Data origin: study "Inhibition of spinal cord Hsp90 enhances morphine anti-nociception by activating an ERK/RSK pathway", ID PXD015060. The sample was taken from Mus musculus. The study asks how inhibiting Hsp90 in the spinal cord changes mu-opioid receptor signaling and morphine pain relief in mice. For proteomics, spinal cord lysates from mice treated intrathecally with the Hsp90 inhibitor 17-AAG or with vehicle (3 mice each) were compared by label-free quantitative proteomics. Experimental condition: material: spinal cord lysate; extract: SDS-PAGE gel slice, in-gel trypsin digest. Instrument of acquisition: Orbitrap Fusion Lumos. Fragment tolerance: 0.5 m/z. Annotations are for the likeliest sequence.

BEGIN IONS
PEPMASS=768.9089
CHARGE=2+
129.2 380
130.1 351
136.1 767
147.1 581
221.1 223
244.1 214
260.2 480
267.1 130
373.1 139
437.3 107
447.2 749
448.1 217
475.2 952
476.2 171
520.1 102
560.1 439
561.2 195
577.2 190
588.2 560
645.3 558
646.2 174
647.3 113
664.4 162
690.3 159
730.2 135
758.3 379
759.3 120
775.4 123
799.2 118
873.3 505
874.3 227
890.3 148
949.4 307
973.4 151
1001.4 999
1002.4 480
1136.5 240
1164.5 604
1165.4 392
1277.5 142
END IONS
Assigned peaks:
| m/z | ion |
|---|---|
| 147.1 | y1 +K |
| 260.2 | y2 +I |
| 373.1 | y3 +I |
| 664.4 | y5 +QY |
| 949.4 | y8 +GLD |
| 475.2 | b4 |
| 588.2 | b5 +L |
| 645.3 | b6 +G |
| 758.3 | b7 +L |
| 873.3 | b8 +D |
| 437.3 | b8++ |
| 1001.4 | b9 +Q |
| 1164.5 | b10 +Y |
| 1277.5 | b11 +I |
| 973.4 | a9 |
| 1136.5 | a10 |
| 447.2 | a4 or y7++ |
| 136.1 | imm. Y |
| 476.2 | b4 13C |
| 646.2 | b6 13C |
| 759.3 | b7 13C |
| 874.3 | b8 13C |
| 1002.4 | b9 13C |
| 1165.4 | b10 13C |
Likeliest peptide: (-nh3)-QPEHLGLDQYIIK
Confidence: confident
Competing matches: none in contention
Modified residues: ammonia loss on the N-terminus
Formula: C71H109N17O21
Calculated mass: 1535.7984 Da
Error: +3.2 ppm
Intensity explained: 75%
Bond coverage: 9 of 12
From protein: Calcium uptake protein 1, mitochondrial (Micu1, Q8VCX5)
Measured neutral mass: 1535.803 Da